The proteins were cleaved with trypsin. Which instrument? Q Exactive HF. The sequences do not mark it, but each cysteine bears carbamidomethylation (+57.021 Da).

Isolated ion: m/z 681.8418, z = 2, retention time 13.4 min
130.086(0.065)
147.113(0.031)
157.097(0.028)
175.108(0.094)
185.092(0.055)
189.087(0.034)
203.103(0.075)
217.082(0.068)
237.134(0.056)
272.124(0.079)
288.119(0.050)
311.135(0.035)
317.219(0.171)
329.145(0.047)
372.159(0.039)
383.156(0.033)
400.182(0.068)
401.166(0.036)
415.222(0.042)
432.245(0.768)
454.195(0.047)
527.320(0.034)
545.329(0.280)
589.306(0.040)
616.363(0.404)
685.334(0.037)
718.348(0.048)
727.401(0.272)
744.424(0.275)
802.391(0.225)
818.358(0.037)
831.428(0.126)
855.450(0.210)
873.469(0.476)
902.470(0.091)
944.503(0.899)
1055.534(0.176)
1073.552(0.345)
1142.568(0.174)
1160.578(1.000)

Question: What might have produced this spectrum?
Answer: TTSEAEQAIN[+0.9840]GLK
Probability correct: 99%

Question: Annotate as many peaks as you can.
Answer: 130.09 is y1-NH3, 147.11 is y1, 175.11 is a2, 185.09 is b2-H2O, 189.09 is int TS, 203.10 is b2, 217.08 is int SE, 272.12 is b3-H2O, 288.12 is int SEA, 311.14 is int AEQ-H2O, 317.22 is y3, 329.15 is int AEQ, 400.18 is int AEQA, 401.17 is b4-H2O, 415.22 is y4-NH3, 432.25 is y4, 545.33 is y5, 616.36 is y6, 727.40 is y7-NH3, 744.42 is y7, 818.36 is b8, 855.45 is y8-H2O, 873.47 is y8, 944.50 is y9, 1055.53 is y10-H2O, 1073.55 is y10, 1142.57 is y11-H2O, 1160.58 is y11

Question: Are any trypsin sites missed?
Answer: The peptide contains none.